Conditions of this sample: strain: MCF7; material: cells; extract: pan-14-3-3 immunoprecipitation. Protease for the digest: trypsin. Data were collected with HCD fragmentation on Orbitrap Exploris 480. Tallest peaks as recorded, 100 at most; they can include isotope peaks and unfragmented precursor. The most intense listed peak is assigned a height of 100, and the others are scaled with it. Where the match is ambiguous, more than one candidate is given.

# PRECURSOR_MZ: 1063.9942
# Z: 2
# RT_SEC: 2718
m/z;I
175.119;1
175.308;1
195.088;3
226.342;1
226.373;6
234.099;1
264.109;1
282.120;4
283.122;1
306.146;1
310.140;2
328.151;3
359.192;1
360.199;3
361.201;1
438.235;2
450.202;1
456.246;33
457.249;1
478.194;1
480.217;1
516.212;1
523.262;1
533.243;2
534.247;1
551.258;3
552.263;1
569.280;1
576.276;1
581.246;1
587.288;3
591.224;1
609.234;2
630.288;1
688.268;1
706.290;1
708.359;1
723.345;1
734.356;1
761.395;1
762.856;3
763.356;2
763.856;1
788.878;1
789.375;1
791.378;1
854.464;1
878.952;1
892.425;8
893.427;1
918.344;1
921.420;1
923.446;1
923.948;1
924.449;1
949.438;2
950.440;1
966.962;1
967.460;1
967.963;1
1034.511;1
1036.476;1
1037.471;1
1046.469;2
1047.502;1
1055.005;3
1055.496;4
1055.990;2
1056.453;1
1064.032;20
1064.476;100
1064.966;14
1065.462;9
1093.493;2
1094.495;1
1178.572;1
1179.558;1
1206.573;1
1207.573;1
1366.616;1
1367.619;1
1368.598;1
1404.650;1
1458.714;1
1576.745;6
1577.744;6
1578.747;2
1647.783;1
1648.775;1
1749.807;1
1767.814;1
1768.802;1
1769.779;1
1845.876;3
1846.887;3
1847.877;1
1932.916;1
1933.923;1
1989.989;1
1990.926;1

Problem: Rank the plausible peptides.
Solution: {"HGSPTAPIC(+57.02)LGSPEFTDQGR": 0.90}

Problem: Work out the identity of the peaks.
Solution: y1 = 175.119, y3 = 360.199, y5 = 576.276, y6 = 723.345, y8 = 949.438, y9 = 1036.476, y10 = 1093.493, y11 = 1206.573, y12 = 1366.616, y14 = 1576.745, y14^2 = 788.878, y15 = 1647.783, y17 = 1845.876, y17^2 = 923.446, y18 = 1932.916, y18^2 = 966.962, b2 = 195.088, b3 = 282.120, b5 = 480.217, b6 = 551.258, b8 = 761.395, b9 = 921.420, b10 = 1034.511, b12 = 1178.572, b14 = 1404.650, b17 = 1767.814, b3-18 = 264.109, b6-18 = 533.243, b17-18 = 1749.807, a6 = 523.262, a9 = 893.427, parent-18^2 = 1055.005, parent-17^2 = 1055.496, b3 iso1 = 283.122, y3 iso1 = 361.201, b6-18 iso1 = 534.247, b6 iso1 = 552.263, y14^2 iso1 = 789.375, y17^2 iso1 = 923.948, y17^2 iso2 = 924.449, y8 iso1 = 950.440, y18^2 iso1 = 967.460, y18^2 iso2 = 967.963, y9 iso1 = 1037.471, parent-17^2 iso1 = 1055.990, y10 iso1 = 1094.495, y11 iso1 = 1207.573, y12 iso1 = 1367.619, y14 iso1 = 1577.744, y14 iso2 = 1578.747, y15 iso1 = 1648.775, y17 iso1 = 1846.887, y17 iso2 = 1847.877, y18 iso1 = 1933.923

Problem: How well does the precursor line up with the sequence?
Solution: By calculation the m/z is 1063.9998, which means an error of -5.3 ppm.